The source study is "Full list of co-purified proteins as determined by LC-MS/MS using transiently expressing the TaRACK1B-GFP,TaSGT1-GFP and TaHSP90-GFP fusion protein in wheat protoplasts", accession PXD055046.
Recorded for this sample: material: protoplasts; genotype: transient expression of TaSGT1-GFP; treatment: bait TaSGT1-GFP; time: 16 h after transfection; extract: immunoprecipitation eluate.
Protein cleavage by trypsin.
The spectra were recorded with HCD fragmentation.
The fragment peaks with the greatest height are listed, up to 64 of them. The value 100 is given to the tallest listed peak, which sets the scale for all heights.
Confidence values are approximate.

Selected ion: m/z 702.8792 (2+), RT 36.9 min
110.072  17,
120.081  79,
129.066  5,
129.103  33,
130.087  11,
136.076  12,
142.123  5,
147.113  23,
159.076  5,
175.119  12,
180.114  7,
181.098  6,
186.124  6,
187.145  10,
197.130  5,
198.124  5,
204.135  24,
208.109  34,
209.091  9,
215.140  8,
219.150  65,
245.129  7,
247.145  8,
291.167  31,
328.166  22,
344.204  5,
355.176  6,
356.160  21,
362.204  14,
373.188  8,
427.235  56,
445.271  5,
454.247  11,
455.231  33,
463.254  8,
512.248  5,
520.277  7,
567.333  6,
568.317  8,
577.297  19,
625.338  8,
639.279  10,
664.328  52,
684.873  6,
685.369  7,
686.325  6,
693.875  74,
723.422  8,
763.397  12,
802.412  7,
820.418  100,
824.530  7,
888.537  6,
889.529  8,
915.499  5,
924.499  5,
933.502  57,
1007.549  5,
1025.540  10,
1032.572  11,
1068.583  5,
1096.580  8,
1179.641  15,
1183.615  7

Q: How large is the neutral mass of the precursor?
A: The value is 1403.744 Da, the product of (m/z − 1.00728) and 2.

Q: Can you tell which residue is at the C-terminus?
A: Lysine, i.e. K.

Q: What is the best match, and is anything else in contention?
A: QPFVIGVSGGTASGK
Confidence: high, 99%

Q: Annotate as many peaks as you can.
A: 147.113 -> y(1) +K, 204.135 -> y(2) +G, 291.167 -> y(3) +S, 362.204 -> y(4) +A, 463.254 -> y(5) +T, 520.277 -> y(6) +G, 577.297 -> y(7) +G, 664.328 -> y(8) +S, 763.397 -> y(9) +V, 820.418 -> y(10) +G, 933.502 -> y(11) +I, 1032.572 -> y(12) +V, 1179.641 -> y(13) +F, 373.188 -> b(3) +QPF, 129.103 -> y(1)-H2O, 130.087 -> y(1)-NH3, 186.124 -> y(2)-H2O, 802.412 -> y(10)-H2O, 915.499 -> y(11)-H2O, 208.109 -> b(2)-H2O, 209.091 -> b(2)-NH3, 355.176 -> b(3)-H2O, 356.160 -> b(3)-NH3, 454.247 -> b(4)-H2O, 455.231 -> b(4)-NH3, 567.333 -> b(5)-H2O, 568.317 -> b(5)-NH3, 625.338 -> b(6)-NH3, 723.422 -> b(7)-H2O, 924.499 -> b(10)-H2O, 1025.540 -> b(11)-H2O, 1096.580 -> b(12)-H2O, 1183.615 -> b(13)-H2O, 198.124 -> a(2), 693.875 -> precursor-H2O(2+), 159.076 -> internal-GT, 219.150 -> internal-FV-CO, 245.129 -> internal-PF, 247.145 -> internal-FV, 120.081 -> imm(F)

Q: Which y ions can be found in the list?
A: y1, y2, y3, y4, y5, y6, y7, y8, y9, y10, y11, y12 and y13.

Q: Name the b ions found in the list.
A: b3.